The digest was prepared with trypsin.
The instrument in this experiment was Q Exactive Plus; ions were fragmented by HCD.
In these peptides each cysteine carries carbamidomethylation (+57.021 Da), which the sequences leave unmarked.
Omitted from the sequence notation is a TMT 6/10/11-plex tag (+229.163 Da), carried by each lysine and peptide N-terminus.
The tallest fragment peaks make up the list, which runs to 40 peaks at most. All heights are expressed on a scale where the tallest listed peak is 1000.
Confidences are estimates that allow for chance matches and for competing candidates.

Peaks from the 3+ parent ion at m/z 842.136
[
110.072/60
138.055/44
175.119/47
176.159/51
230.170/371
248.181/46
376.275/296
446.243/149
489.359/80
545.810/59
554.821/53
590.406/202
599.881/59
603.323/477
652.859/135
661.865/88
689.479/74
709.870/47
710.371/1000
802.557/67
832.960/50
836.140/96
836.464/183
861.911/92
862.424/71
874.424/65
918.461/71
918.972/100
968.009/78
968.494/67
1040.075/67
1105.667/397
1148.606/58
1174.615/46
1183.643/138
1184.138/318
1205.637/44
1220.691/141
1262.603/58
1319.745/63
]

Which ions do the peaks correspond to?
y(1) at 376.275 | y(2) at 489.359 | y(3) at 590.406 | y(4) at 689.479 | y(5) at 802.557 | y(8) at 1105.667 | y(9) at 1220.691 | y(10) at 1319.745 | y(15)++ at 1040.075 | b(2) at 446.243 | b(6)++ at 545.810 | b(7) at 1205.637 | b(7)++ at 603.323 | b(8)++ at 652.859 | b(9)++ at 710.371 | b(13)++ at 918.461 | b(14)++ at 968.009 | precursor-H2O+++ at 836.140 | precursor-NH3+++ at 836.464 | cleaved tag at 230.170

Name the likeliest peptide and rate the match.
TDESAKDVN(deam)SSELVTLK
Match confidence: 0.99

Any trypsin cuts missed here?
1 left uncut: after K6.

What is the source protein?
Marker of proliferation Ki-67 (MKI67, A0A8V0XI12), residues 1888 to 1904.